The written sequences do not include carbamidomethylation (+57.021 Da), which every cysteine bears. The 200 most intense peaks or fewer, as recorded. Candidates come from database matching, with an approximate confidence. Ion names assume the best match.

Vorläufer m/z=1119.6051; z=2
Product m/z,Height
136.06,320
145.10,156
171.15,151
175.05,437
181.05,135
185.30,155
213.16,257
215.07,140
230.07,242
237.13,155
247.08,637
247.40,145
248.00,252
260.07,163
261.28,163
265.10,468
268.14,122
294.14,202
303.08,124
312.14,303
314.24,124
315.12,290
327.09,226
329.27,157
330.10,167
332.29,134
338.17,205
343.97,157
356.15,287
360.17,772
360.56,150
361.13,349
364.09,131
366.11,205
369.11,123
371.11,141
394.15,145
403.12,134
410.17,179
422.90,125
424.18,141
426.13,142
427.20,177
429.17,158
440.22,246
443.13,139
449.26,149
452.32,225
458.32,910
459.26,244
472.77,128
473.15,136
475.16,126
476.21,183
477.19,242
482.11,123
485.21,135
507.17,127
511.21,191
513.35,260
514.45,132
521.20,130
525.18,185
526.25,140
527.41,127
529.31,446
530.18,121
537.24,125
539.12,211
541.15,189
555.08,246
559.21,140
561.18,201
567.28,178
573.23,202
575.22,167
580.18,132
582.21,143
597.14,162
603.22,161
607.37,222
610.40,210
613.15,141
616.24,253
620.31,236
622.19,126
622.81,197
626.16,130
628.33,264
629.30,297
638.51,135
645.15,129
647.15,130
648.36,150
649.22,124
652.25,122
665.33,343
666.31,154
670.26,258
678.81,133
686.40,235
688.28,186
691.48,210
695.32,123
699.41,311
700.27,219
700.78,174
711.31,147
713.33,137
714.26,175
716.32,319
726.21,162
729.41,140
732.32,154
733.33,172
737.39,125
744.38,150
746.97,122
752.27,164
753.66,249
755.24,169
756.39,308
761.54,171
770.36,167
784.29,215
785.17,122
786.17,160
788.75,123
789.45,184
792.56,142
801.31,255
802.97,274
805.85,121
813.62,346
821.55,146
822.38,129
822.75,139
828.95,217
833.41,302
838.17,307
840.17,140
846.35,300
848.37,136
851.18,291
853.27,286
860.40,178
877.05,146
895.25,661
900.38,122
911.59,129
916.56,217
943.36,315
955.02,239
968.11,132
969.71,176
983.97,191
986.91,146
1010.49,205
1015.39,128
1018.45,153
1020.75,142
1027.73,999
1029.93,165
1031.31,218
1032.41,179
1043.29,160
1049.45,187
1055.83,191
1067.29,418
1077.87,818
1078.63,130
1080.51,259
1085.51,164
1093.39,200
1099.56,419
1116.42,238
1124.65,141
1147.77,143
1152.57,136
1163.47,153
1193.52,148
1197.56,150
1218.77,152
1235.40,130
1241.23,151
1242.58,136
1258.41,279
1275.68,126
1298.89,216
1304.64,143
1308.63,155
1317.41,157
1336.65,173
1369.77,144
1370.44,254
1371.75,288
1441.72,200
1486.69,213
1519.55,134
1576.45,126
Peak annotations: 458.32 y4, 529.31 y5, 628.33 y6, 699.41 y7, 911.59 y9, 1369.77 y14, 265.10 b2, 477.19 b4, 440.22 y4-H2O, 610.40 y6-H2O, 247.08 b2-H2O, 360.17 b3-H2O, 737.39 b6-H2O, 1080.51 b10-H2O, 237.13 a2, 449.26 a4, 530.18 y5 M+1
Best candidate: YTLVYDNGATQTVIAVAPTIK
Assignment confidence: fairly high, 90%
Monoisotopic mass: 2237.1943 Da; Explained intensity: 14%; Bonds covered: 8 of 20; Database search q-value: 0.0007; From protein: Ycf51-like protein (Tery_3998, Q10XK3); Neutral mass: 2237.196 Da; Residues the ladder does not order: Y1-T2, L3-V4, Y5-N7, G8-T12, V13-I14, P18-K21

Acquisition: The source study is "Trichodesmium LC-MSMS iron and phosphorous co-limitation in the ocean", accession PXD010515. The biological source of the sample is Trichodesmium erythraeum IMS101. Sample details: strain: IMS101. The digest was prepared with trypsin. Mass spectrometer: Orbitrap Fusion. MS2 resolution: low (0.5 m/z tolerance).